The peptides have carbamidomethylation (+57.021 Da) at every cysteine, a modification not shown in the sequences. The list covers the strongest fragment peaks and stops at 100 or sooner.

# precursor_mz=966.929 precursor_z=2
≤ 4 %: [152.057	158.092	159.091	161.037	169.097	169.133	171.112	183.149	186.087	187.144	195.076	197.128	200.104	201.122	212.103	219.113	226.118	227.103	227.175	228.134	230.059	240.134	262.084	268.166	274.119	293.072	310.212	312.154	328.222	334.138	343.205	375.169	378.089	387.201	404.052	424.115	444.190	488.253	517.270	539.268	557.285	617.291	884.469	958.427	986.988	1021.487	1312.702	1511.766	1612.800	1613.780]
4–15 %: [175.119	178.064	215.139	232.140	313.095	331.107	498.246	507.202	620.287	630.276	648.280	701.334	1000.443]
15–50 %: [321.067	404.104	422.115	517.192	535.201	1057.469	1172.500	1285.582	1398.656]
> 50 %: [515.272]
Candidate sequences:
1) CCTLLIDGPSDADPWGR | firm
Monoisotopic mass: 1931.8506 Da; Bond coverage: 11 of 16; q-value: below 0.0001; Protein: Aminomethyl transferase family protein (SPO0635, Q5LVR5); Measured neutral mass: 1931.843 Da; Order taken from the database: P9-D11, A12-D13, P14-W15
Fragment matches: 175.119 -> y(1) | 232.140 -> y(2) | 515.272 -> y(4) | 701.334 -> y(6) | 1000.443 -> y(9) | 1057.469 -> y(10) | 1172.500 -> y(11) | 1285.582 -> y(12) | 1398.656 -> y(13) | 1511.766 -> y(14) | 1612.800 -> y(15) | 321.067 -> b(2) | 422.115 -> b(3) | 535.201 -> b(4) | 648.280 -> b(5) | 158.092 -> y(1)-NH3 | 498.246 -> y(4)-NH3 | 404.104 -> b(3)-H2O | 517.192 -> b(4)-H2O | 630.276 -> b(5)-H2O | 293.072 -> a(2) | 507.202 -> a(4) | 620.287 -> a(5) | 958.427 -> precursor-NH3^2 | 187.144 -> internal TL-CO | 197.128 -> internal TL-H2O | 215.139 -> internal TL | 227.175 -> internal LL | 262.084 -> internal CT | 310.212 -> internal TLL-H2O | 328.222 -> internal TLL | 375.169 -> internal CTL | 488.253 -> internal CTLL | 159.091 -> immonium W

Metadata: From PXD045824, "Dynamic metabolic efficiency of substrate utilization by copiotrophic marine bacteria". Species in the dataset: Alteromonas macleodii and Ruegeria pomeroyi DSS-3. Conditions of this sample: strain: DSS-3; material: cells; medium: acetate. Proteins were cut into peptides with trypsin. The mass spectrometer was Orbitrap Fusion.